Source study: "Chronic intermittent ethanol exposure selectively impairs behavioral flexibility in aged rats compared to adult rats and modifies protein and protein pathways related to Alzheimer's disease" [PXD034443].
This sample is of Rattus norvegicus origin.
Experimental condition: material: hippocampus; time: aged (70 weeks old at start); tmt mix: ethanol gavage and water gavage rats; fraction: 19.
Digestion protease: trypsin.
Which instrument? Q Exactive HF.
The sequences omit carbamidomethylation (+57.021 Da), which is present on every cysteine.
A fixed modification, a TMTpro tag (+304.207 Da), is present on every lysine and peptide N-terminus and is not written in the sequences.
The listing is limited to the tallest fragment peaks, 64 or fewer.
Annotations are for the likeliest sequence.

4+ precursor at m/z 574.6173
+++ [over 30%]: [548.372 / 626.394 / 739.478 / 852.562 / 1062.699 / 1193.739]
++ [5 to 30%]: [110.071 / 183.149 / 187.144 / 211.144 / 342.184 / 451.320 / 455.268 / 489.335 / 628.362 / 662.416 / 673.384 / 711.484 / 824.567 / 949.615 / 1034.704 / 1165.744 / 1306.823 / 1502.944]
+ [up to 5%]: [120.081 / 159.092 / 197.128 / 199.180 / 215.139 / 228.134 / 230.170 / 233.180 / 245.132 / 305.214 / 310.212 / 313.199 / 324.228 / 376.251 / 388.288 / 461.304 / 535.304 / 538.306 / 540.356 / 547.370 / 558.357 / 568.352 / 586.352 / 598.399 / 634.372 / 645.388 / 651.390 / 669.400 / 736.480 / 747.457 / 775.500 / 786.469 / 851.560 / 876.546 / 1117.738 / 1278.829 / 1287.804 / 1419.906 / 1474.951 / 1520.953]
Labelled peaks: y1 +K = 451.320, y2 +P = 548.372, y3 +N = 662.416, y4 +I = 775.500, y5 +T = 876.546, b1 +A = 376.251, b2 +L = 489.335, b3 +H = 626.394, b4 +I = 739.478, b5 +I = 852.562, b6 +P = 949.615, b7 +L = 1062.699, b8 +M = 1193.739, b9 +L = 1306.823, b10 +L = 1419.906, b11 +T = 1520.953, y3-17 = 645.388, b11-18 = 1502.944, a3 = 598.399, a4 = 711.484, a5 = 824.567, a7 = 1034.704, a8 = 1165.744, a9 = 1278.829, IP-28 internal = 183.149, LT-28 internal = 187.144, LT-18 internal = 197.128, IP internal = 211.144, LT internal = 215.139, IN internal = 228.134, LM internal = 245.132, IIP internal = 324.228, PLM internal = 342.184, IPLM internal = 455.268, PLMLL internal = 568.352, PLMLLT internal = 669.400, immonium H = 110.071, cleaved tag = 305.214
Call: ALHIIPLMLLTINPK, 0.99
Chemical formula: C96[13C]14H189N21[15N]4O24S; Theoretical neutral mass: 2294.4409 Da; Precursor error: -0.4 ppm; Explained intensity: 90%; Bonds covered: 14 of 14; Neutral mass: 2294.440 Da; Peptide ends: one end was not made by the enzyme; Order not shown by the fragments: none